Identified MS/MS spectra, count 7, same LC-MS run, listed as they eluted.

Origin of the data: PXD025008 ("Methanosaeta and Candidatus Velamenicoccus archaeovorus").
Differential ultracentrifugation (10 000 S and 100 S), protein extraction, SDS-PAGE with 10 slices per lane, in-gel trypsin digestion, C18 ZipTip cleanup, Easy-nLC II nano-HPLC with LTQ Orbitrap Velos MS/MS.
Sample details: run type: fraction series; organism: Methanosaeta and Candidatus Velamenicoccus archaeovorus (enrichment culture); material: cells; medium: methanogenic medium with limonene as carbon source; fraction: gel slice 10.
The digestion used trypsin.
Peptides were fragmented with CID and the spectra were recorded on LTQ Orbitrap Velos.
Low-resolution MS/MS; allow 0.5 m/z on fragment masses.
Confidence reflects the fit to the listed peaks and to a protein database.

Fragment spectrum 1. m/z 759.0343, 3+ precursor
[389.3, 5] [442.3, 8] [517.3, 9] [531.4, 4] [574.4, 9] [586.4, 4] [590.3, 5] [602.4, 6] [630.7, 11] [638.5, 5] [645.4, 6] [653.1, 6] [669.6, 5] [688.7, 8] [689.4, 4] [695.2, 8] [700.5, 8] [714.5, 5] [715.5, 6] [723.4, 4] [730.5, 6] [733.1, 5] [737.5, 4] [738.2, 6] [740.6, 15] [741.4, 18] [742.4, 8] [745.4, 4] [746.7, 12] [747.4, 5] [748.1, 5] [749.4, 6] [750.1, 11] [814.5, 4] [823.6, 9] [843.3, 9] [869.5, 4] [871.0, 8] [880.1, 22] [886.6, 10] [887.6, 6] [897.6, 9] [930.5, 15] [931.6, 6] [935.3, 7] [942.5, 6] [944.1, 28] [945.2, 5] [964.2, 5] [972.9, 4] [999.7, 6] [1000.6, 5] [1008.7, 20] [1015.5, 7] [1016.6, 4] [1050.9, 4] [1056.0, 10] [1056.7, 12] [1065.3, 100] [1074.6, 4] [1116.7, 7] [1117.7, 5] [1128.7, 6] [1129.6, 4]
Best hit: ADHSPEYSIM(ox)IEQQLQEIK
Posterior probability: 0.99
Mass error: -1.2 ppm
Peak identities:
[389.3, 5][y3] [442.3, 8][none] [517.3, 9][y4] [531.4, 4][none] [574.4, 9][b10++] [586.4, 4][none] [590.3, 5][none] [602.4, 6][none] [630.7, 11][b11++ or y5] [638.5, 5][y10++] [645.4, 6][none] [653.1, 6][none] [669.6, 5][none] [688.7, 8][none] [689.4, 4][none] [695.2, 8][y11++ or b12++] [700.5, 8][none] [714.5, 5][none] [715.5, 6][none] [723.4, 4][none] [730.5, 6][none] [733.1, 5][none] [737.5, 4][none] [738.2, 6][none] [740.6, 15][y6-H2O] [741.4, 18][y6-NH3] [742.4, 8][y6-NH3 13C] [745.4, 4][none] [746.7, 12][none] [747.4, 5][none] [748.1, 5][none] [749.4, 6][none] [750.1, 11][none] [814.5, 4][none] [823.6, 9][b14++] [843.3, 9][none] [869.5, 4][none] [871.0, 8][none] [880.1, 22][b15++] [886.6, 10][y7] [887.6, 6][none] [897.6, 9][none] [930.5, 15][none] [931.6, 6][none] [935.3, 7][none] [942.5, 6][none] [944.1, 28][b16++] [945.2, 5][none] [964.2, 5][none] [972.9, 4][none] [999.7, 6][none] [1000.6, 5][none] [1008.7, 20][b17++] [1015.5, 7][y8] [1016.6, 4][y8 13C] [1050.9, 4][none] [1056.0, 10][b18-H2O++] [1056.7, 12][none] [1065.3, 100][b18++] [1074.6, 4][none] [1116.7, 7][none] [1117.7, 5][none] [1128.7, 6][y9] [1129.6, 4][none]

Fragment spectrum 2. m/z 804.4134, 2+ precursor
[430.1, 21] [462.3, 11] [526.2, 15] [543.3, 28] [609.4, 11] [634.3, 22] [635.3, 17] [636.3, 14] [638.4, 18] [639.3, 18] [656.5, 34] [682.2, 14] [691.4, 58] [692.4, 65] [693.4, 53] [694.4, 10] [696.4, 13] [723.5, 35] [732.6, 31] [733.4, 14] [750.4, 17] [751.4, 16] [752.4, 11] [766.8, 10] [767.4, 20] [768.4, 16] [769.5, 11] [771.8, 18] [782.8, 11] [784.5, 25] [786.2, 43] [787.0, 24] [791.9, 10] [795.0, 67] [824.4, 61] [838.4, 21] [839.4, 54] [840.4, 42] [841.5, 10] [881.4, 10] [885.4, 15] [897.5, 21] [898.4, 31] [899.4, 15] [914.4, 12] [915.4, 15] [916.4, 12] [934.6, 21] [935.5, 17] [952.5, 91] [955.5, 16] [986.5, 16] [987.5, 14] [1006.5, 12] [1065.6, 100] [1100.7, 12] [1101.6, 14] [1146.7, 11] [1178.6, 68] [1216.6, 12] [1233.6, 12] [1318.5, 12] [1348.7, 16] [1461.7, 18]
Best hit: SENVLLQTNFSDLK
Posterior probability: 0.99
Mass error: -5.0 ppm
Peak identities:
[430.1, 21][b4] [462.3, 11][y4] [526.2, 15][b5-NH3] [543.3, 28][b5] [609.4, 11][y5] [634.3, 22][none] [635.3, 17][none] [636.3, 14][none] [638.4, 18][b6-H2O] [639.3, 18][b6-NH3] [656.5, 34][b6] [682.2, 14][none] [691.4, 58][none] [692.4, 65][none] [693.4, 53][none] [694.4, 10][none] [696.4, 13][y12++] [723.5, 35][y6] [732.6, 31][none] [733.4, 14][none] [750.4, 17][none] [751.4, 16][none] [752.4, 11][none] [766.8, 10][none] [767.4, 20][b7-NH3] [768.4, 16][none] [769.5, 11][none] [771.8, 18][none] [782.8, 11][none] [784.5, 25][b7] [786.2, 43][none] [787.0, 24][none] [791.9, 10][none] [795.0, 67][precursor-H2O++] [824.4, 61][y7] [838.4, 21][none] [839.4, 54][none] [840.4, 42][none] [841.5, 10][none] [881.4, 10][none] [885.4, 15][b8] [897.5, 21][none] [898.4, 31][none] [899.4, 15][none] [914.4, 12][none] [915.4, 15][none] [916.4, 12][none] [934.6, 21][none] [935.5, 17][none] [952.5, 91][y8] [955.5, 16][none] [986.5, 16][none] [987.5, 14][none] [1006.5, 12][none] [1065.6, 100][y9] [1100.7, 12][none] [1101.6, 14][none] [1146.7, 11][b10] [1178.6, 68][y10] [1216.6, 12][b11-NH3] [1233.6, 12][b11] [1318.5, 12][none] [1348.7, 16][b12] [1461.7, 18][b13]

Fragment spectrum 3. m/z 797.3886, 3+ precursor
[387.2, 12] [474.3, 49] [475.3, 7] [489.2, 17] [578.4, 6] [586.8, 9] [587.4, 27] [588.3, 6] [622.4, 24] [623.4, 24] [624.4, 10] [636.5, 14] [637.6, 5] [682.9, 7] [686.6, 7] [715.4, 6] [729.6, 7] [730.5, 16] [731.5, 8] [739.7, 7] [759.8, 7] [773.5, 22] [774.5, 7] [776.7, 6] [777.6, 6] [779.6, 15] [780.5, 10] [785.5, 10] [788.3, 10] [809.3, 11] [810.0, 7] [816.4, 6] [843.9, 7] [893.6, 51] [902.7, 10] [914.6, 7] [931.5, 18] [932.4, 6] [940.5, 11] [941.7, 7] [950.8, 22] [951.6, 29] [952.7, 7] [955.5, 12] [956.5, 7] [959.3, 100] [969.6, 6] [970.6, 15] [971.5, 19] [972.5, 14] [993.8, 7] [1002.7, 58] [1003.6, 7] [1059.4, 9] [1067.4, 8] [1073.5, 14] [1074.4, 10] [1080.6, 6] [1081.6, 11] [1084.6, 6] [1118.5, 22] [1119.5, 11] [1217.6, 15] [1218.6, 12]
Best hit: GVESQGM(ox)LLAASDDAGVSVLSPDR
Posterior probability: 0.90
Mass error: +0.4 ppm
Peak identities:
[387.2, 12][y3] [474.3, 49][y4] [475.3, 7][y4 13C] [489.2, 17][none] [578.4, 6][none] [586.8, 9][none] [587.4, 27][y5] [588.3, 6][y5 13C] [622.4, 24][none] [623.4, 24][none] [624.4, 10][none] [636.5, 14][none] [637.6, 5][none] [682.9, 7][none] [686.6, 7][none] [715.4, 6][none] [729.6, 7][none] [730.5, 16][y15++] [731.5, 8][none] [739.7, 7][none] [759.8, 7][none] [773.5, 22][y7] [774.5, 7][y7 13C] [776.7, 6][none] [777.6, 6][none] [779.6, 15][none] [780.5, 10][none] [785.5, 10][none] [788.3, 10][none] [809.3, 11][b17++] [810.0, 7][none] [816.4, 6][none] [843.9, 7][none] [893.6, 51][b19-H2O++] [902.7, 10][b19++] [914.6, 7][none] [931.5, 18][b9] [932.4, 6][b9 13C] [940.5, 11][none] [941.7, 7][none] [950.8, 22][none] [951.6, 29][none] [952.7, 7][none] [955.5, 12][none] [956.5, 7][none] [959.3, 100][b20++] [969.6, 6][none] [970.6, 15][none] [971.5, 19][none] [972.5, 14][none] [993.8, 7][none] [1002.7, 58][b21++] [1003.6, 7][none] [1059.4, 9][none] [1067.4, 8][none] [1073.5, 14][b11] [1074.4, 10][b11 13C] [1080.6, 6][none] [1081.6, 11][none] [1084.6, 6][none] [1118.5, 22][none] [1119.5, 11][none] [1217.6, 15][none] [1218.6, 12][none]

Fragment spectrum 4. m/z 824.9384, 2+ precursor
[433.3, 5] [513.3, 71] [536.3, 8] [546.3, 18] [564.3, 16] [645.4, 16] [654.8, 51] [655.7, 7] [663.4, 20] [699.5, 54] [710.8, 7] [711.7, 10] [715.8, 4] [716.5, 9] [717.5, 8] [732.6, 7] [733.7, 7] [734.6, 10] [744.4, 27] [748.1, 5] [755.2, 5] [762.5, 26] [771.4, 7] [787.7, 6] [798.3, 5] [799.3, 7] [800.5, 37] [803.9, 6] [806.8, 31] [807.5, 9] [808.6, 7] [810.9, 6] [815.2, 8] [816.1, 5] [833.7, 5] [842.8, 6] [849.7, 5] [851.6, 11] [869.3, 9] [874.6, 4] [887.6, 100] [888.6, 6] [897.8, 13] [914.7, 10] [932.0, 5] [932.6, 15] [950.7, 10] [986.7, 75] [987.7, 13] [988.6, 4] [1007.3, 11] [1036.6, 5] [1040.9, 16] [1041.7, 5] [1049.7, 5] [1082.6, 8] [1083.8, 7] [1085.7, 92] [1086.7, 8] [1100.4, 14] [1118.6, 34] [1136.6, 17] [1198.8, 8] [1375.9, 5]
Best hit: YGETIVVSTWPAAVR
Posterior probability: 0.99
Mass error: +0.1 ppm
Peak identities:
[433.3, 5][b4-H2O] [513.3, 71][y5] [536.3, 8][a5] [546.3, 18][b5-H2O] [564.3, 16][b5] [645.4, 16][b6-H2O] [654.8, 51][none] [655.7, 7][none] [663.4, 20][b6] [699.5, 54][y6] [710.8, 7][none] [711.7, 10][none] [715.8, 4][none] [716.5, 9][none] [717.5, 8][none] [732.6, 7][none] [733.7, 7][none] [734.6, 10][y14-H2O++ or a7] [744.4, 27][b7-H2O] [748.1, 5][none] [755.2, 5][none] [762.5, 26][b7] [771.4, 7][none] [787.7, 6][none] [798.3, 5][none] [799.3, 7][none] [800.5, 37][y7] [803.9, 6][none] [806.8, 31][none] [807.5, 9][none] [808.6, 7][none] [810.9, 6][none] [815.2, 8][none] [816.1, 5][none] [833.7, 5][none] [842.8, 6][none] [849.7, 5][b8] [851.6, 11][none] [869.3, 9][none] [874.6, 4][none] [887.6, 100][y8] [888.6, 6][y8 13C] [897.8, 13][none] [914.7, 10][none] [932.0, 5][none] [932.6, 15][b9-H2O] [950.7, 10][b9] [986.7, 75][y9] [987.7, 13][y9 13C] [988.6, 4][none] [1007.3, 11][none] [1036.6, 5][none] [1040.9, 16][none] [1041.7, 5][none] [1049.7, 5][none] [1082.6, 8][none] [1083.8, 7][none] [1085.7, 92][y10] [1086.7, 8][y10 13C] [1100.4, 14][none] [1118.6, 34][b10-H2O] [1136.6, 17][b10] [1198.8, 8][y11] [1375.9, 5][b13]

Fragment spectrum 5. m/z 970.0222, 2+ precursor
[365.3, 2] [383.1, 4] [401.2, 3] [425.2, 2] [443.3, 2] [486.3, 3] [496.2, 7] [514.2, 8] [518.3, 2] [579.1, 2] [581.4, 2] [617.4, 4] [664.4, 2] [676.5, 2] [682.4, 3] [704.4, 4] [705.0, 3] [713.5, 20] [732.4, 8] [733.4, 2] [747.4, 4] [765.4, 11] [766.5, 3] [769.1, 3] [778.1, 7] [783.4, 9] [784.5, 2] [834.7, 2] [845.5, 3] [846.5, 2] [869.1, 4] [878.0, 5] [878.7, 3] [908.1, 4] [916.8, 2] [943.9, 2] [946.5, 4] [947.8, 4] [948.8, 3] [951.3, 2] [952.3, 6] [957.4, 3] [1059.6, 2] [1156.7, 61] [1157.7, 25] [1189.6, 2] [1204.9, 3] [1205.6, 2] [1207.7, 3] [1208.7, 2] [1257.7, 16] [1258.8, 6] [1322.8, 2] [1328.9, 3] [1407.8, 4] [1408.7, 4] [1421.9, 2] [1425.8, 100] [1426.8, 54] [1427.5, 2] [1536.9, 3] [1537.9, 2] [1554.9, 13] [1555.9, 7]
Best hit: IASIEPATPLTLDVDEVR
Posterior probability: 0.99
Mass error: -0.6 ppm
Peak identities:
[365.3, 2][none] [383.1, 4][none] [401.2, 3][none] [425.2, 2][none] [443.3, 2][none] [486.3, 3][a5] [496.2, 7][b5-H2O] [514.2, 8][b5] [518.3, 2][y4] [579.1, 2][y10++] [581.4, 2][none] [617.4, 4][y5] [664.4, 2][b7-H2O] [676.5, 2][none] [682.4, 3][b7] [704.4, 4][none] [705.0, 3][none] [713.5, 20][y13++] [732.4, 8][y6] [733.4, 2][y6 13C] [747.4, 4][none] [765.4, 11][b8-H2O] [766.5, 3][b8-H2O 13C] [769.1, 3][none] [778.1, 7][y14++] [783.4, 9][b8] [784.5, 2][b8 13C] [834.7, 2][none] [845.5, 3][y7] [846.5, 2][y7 13C] [869.1, 4][none] [878.0, 5][y16++] [878.7, 3][none] [908.1, 4][none] [916.8, 2][none] [943.9, 2][none] [946.5, 4][y8] [947.8, 4][none] [948.8, 3][none] [951.3, 2][none] [952.3, 6][none] [957.4, 3][none] [1059.6, 2][none] [1156.7, 61][y10] [1157.7, 25][y10 13C] [1189.6, 2][none] [1204.9, 3][none] [1205.6, 2][none] [1207.7, 3][b12] [1208.7, 2][b12 13C] [1257.7, 16][y11] [1258.8, 6][y11 13C] [1322.8, 2][b13] [1328.9, 3][none] [1407.8, 4][y13-H2O] [1408.7, 4][none] [1421.9, 2][none] [1425.8, 100][y13] [1426.8, 54][y13 13C] [1427.5, 2][none] [1536.9, 3][none] [1537.9, 2][none] [1554.9, 13][y14] [1555.9, 7][y14 13C]

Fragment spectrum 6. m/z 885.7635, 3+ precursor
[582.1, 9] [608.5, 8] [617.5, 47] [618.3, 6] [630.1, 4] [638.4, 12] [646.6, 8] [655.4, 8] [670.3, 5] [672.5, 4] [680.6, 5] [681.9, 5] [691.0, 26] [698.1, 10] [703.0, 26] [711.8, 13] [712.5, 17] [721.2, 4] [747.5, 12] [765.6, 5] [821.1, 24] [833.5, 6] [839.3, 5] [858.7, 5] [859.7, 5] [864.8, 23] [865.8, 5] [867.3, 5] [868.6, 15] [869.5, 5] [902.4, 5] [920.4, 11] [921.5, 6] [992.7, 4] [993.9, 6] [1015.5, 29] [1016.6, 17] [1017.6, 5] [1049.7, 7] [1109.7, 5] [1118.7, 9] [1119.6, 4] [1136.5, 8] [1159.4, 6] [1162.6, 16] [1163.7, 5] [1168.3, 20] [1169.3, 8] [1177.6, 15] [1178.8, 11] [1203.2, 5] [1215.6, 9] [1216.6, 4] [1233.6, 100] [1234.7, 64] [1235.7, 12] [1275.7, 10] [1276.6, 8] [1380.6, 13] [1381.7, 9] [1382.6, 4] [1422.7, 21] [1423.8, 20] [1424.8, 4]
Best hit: KLDDSIETIFLM(ox)PSESYSYVSSK
Posterior probability: 0.99
Mass error: +0.5 ppm
Peak identities:
[582.1, 9][b10++] [608.5, 8][none] [617.5, 47][y11++] [618.3, 6][none] [630.1, 4][none] [638.4, 12][b11++] [646.6, 8][none] [655.4, 8][b6-NH3] [670.3, 5][y6] [672.5, 4][b6] [680.6, 5][none] [681.9, 5][none] [691.0, 26][y12++] [698.1, 10][none] [703.0, 26][b12-H2O++] [711.8, 13][b12++] [712.5, 17][none] [721.2, 4][none] [747.5, 12][y13++] [765.6, 5][none] [821.1, 24][y14++] [833.5, 6][y7] [839.3, 5][none] [858.7, 5][none] [859.7, 5][none] [864.8, 23][none] [865.8, 5][none] [867.3, 5][none] [868.6, 15][b15++ or y15-H2O++] [869.5, 5][none] [902.4, 5][none] [920.4, 11][y8] [921.5, 6][y8 13C] [992.7, 4][none] [993.9, 6][none] [1015.5, 29][b9] [1016.6, 17][b9 13C] [1017.6, 5][none] [1049.7, 7][none] [1109.7, 5][none] [1118.7, 9][b19++] [1119.6, 4][none] [1136.5, 8][y10] [1159.4, 6][none] [1162.6, 16][b10] [1163.7, 5][b10 13C] [1168.3, 20][b20++] [1169.3, 8][none] [1177.6, 15][none] [1178.8, 11][none] [1203.2, 5][none] [1215.6, 9][none] [1216.6, 4][none] [1233.6, 100][y11] [1234.7, 64][y11 13C] [1235.7, 12][none] [1275.7, 10][b11] [1276.6, 8][b11 13C] [1380.6, 13][y12] [1381.7, 9][y12 13C] [1382.6, 4][none] [1422.7, 21][b12] [1423.8, 20][b12 13C] [1424.8, 4][none]

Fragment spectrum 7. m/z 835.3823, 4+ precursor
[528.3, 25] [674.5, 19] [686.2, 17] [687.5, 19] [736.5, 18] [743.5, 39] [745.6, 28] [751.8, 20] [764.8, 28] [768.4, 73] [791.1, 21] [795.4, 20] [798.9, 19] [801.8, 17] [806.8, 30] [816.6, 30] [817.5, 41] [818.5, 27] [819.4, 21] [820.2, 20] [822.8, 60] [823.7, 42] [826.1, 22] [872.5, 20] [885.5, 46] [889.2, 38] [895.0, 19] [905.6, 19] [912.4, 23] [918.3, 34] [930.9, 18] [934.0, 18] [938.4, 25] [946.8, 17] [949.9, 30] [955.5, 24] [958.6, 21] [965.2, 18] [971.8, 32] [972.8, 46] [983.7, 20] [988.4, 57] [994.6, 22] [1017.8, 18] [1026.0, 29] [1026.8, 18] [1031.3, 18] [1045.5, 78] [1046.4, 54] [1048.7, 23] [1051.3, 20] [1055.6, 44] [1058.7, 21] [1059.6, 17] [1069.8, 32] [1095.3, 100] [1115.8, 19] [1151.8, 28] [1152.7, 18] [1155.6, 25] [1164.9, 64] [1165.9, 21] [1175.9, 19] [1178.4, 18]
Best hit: NDFAGDATYFVSGTMATSESQAVQDASIDLAR
Posterior probability: 0.90
Mass error: -1.3 ppm
Peak identities:
[528.3, 25][none] [674.5, 19][y6] [686.2, 17][none] [687.5, 19][y13++] [736.5, 18][none] [743.5, 39][none] [745.6, 28][y7] [751.8, 20][none] [764.8, 28][none] [768.4, 73][none] [791.1, 21][none] [795.4, 20][none] [798.9, 19][none] [801.8, 17][none] [806.8, 30][none] [816.6, 30][none] [817.5, 41][none] [818.5, 27][none] [819.4, 21][none] [820.2, 20][none] [822.8, 60][none] [823.7, 42][none] [826.1, 22][none] [872.5, 20][none] [885.5, 46][none] [889.2, 38][none] [895.0, 19][none] [905.6, 19][none] [912.4, 23][none] [918.3, 34][none] [930.9, 18][none] [934.0, 18][none] [938.4, 25][none] [946.8, 17][none] [949.9, 30][none] [955.5, 24][b9] [958.6, 21][none] [965.2, 18][none] [971.8, 32][none] [972.8, 46][none] [983.7, 20][b19++] [988.4, 57][y9] [994.6, 22][none] [1017.8, 18][none] [1026.0, 29][y20++] [1026.8, 18][none] [1031.3, 18][none] [1045.5, 78][none] [1046.4, 54][none] [1048.7, 23][none] [1051.3, 20][none] [1055.6, 44][none] [1058.7, 21][none] [1059.6, 17][none] [1069.8, 32][y21++] [1095.3, 100][none] [1115.8, 19][none] [1151.8, 28][none] [1152.7, 18][none] [1155.6, 25][none] [1164.9, 64][none] [1165.9, 21][none] [1175.9, 19][none] [1178.4, 18][none]